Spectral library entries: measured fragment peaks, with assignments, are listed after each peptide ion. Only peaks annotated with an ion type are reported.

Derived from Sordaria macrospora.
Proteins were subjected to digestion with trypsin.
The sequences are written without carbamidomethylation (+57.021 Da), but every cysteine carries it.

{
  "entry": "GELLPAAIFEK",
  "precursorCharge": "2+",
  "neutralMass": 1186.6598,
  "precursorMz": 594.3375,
  "mass_to_charge": [86.097, 120.081, 129.102, 130.086, 147.113, 159.077, 169.097, 187.071, 199.180, 227.176, 240.134, 272.160, 276.156, 277.118, 282.143, 300.155, 353.219, 385.244, 388.221, 413.239, 423.224, 500.287, 536.305, 607.343, 629.331, 678.378, 757.419, 775.436, 888.523, 1001.592],
  "rel_int": [459, 33, 16, 15, 29, 79, 34, 362, 49, 11, 140, 99, 14, 15, 11, 624, 124, 34, 105, 10, 165, 72, 58, 70, 66, 57, 14, 999, 99, 36],
  "label": ["immonium L/I", "immonium F", "y1-H2O", "y1-NH3", "y1", "a2", "internal-PA", "b2", "internal-LL-CO", "internal-LL", "internal-PAA", "a3", "y2", "internal-FE", "b3-H2O", "b3", "internal-LPAA", "a4", "y7++", "b4", "y3", "internal-PAAIF", "y4", "y5", "internal-PAAIFE", "y6", "y7-H2O", "y7", "y8", "y9"]
}
Match confidence: high

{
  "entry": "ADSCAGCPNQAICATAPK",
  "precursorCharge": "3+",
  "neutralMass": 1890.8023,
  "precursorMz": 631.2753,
  "mass_to_charge": [133.043, 159.076, 187.071, 212.102, 244.165, 248.068, 289.097, 315.111, 315.202, 340.161, 386.148, 411.196, 416.121, 416.253, 434.135, 487.285, 505.168, 585.799, 647.317, 704.217, 722.222, 760.401, 831.437, 942.467, 959.502, 1170.597],
  "rel_int": [261, 103, 187, 295, 613, 105, 129, 126, 208, 252, 107, 90, 82, 126, 86, 191, 181, 182, 998, 148, 236, 999, 657, 92, 211, 184],
  "label": ["immonium C(cam)", "a2", "b2", "internal-PN", "y2", "internal-SC", "internal-CAG", "internal-GCP", "y3", "internal-PNQ", "internal-AGCP", "internal-PNQA", "b4-H2O", "y4", "b4", "y5", "b5", "y11++", "y6", "b7-H2O", "b7", "y7", "y8", "y9-NH3", "y9", "y11"]
}
Match confidence: high

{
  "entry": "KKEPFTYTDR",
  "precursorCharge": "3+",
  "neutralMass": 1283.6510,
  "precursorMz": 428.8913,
  "mass_to_charge": [120.081, 129.102, 136.076, 175.119, 217.133, 237.123, 240.171, 245.128, 265.118, 277.632, 368.229, 369.214, 374.166, 386.240, 391.194, 536.245, 554.257, 637.294, 655.304, 713.397, 881.413],
  "rel_int": [392, 202, 347, 429, 85, 188, 54, 52, 48, 52, 51, 51, 64, 48, 741, 51, 999, 113, 717, 56, 81],
  "label": ["immonium F", "b2++", "immonium Y", "y1", "internal-PF-CO", "internal-TY-CO", "b2-NH3", "internal-PF", "internal-TY", "y4++", "b3-H2O", "b3-NH3", "y3-NH3", "b3", "y3", "y4-H2O", "y4", "y5-H2O", "y5", "b6-H2O", "y7-H2O"]
}
Match confidence: high

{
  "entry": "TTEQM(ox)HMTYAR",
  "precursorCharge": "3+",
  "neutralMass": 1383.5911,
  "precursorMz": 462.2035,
  "mass_to_charge": [110.071, 175.106, 175.122, 185.093, 203.102, 213.086, 231.098, 389.688, 409.219, 510.266, 518.227, 518.723, 582.747, 641.306, 642.285, 778.362, 925.384],
  "rel_int": [436, 619, 146, 186, 519, 101, 110, 181, 198, 999, 153, 236, 431, 700, 195, 712, 175],
  "label": ["immonium H", "a2", "y1", "b2-H2O", "b2", "internal-TE-H2O", "internal-TE", "y6++", "y3", "y4", "y8-H2O++", "y8-NH3++", "y9-H2O++", "y5", "y10++", "y6", "y7"]
}
Match confidence: high

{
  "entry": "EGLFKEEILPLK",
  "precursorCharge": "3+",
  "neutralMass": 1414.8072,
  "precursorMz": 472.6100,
  "mass_to_charge": [102.055, 120.081, 129.102, 130.087, 147.113, 169.061, 183.149, 187.071, 211.144, 260.197, 276.170, 282.145, 339.239, 357.250, 369.178, 372.177, 387.189, 429.211, 470.334, 485.304, 500.271, 583.418, 686.348, 712.462, 815.396, 823.494, 841.505],
  "rel_int": [149, 618, 579, 133, 377, 60, 278, 31, 215, 206, 111, 30, 37, 999, 39, 33, 72, 46, 303, 43, 77, 70, 140, 80, 298, 44, 136],
  "label": ["a1", "immonium F", "y1-H2O", "y1-NH3", "y1", "b2-H2O", "internal-LP-CO", "b2", "internal-LP", "y2", "internal-FK", "b3-H2O", "y3-H2O", "y3", "internal-KEE-H2O", "internal-EEI", "internal-KEE", "b4-H2O", "y4", "y8++", "internal-KEEI", "y5", "b6-H2O", "y6", "b7-H2O", "y7-H2O", "y7"]
}
Match confidence: high